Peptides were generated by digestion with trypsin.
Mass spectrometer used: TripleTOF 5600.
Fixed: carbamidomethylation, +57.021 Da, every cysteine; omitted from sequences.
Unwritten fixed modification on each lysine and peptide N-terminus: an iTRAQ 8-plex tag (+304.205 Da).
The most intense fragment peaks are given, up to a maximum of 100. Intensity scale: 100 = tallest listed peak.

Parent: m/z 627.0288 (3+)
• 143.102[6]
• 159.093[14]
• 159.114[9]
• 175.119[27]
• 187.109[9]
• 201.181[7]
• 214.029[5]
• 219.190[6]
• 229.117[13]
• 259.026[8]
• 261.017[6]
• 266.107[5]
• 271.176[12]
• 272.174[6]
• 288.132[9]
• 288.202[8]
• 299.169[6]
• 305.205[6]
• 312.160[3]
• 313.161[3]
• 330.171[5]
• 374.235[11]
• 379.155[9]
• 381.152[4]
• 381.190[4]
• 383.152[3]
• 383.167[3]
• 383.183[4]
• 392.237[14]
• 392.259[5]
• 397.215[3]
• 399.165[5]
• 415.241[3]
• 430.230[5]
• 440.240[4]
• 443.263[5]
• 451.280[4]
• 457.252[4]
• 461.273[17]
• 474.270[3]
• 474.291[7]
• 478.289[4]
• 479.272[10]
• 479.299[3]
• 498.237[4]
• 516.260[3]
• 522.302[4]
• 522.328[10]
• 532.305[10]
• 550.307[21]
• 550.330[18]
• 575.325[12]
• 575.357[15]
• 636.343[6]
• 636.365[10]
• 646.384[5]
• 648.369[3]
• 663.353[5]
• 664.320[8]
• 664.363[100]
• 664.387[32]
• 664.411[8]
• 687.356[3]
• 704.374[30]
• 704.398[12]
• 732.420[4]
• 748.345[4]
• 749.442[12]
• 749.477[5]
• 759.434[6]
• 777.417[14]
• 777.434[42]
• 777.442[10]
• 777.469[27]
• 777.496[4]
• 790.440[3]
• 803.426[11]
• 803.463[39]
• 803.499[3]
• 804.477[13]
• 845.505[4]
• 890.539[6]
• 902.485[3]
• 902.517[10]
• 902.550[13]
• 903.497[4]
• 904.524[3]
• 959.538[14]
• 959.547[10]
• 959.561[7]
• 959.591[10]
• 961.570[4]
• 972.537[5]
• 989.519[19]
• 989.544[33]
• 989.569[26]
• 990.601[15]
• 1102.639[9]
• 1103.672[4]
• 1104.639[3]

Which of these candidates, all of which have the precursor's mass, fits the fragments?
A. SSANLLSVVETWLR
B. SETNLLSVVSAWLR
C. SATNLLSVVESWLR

A, sequence SSANLLSVVETWLR. How many b and y ions does each candidate match? 15 for A, 4 for B and 5 for C.

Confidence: 0.99
What each peak is:
* 159.093 = imm(W)
* 175.119 = y1
* 271.176 = y2-NH3
* 288.202 = y2
* 392.237 = b1
* 451.280 = a2
* 457.252 = y3-NH3
* 461.273 = b2-H2O
* 474.291 = y3
* 479.272 = b2
* 522.328 = a3
* 532.305 = b3-H2O
* 550.307 = b3
* 575.325 = y4
* 636.365 = a4
* 664.363 = b4
* 687.356 = y5-NH3
* 704.374 = y5
* 749.442 = a5
* 759.434 = b5-H2O
* 777.442 = b5
* 803.426 = y6
* 890.539 = b6
* 902.517 = y7
* 959.547 = b7-H2O
* 989.544 = y8
* 1102.639 = y9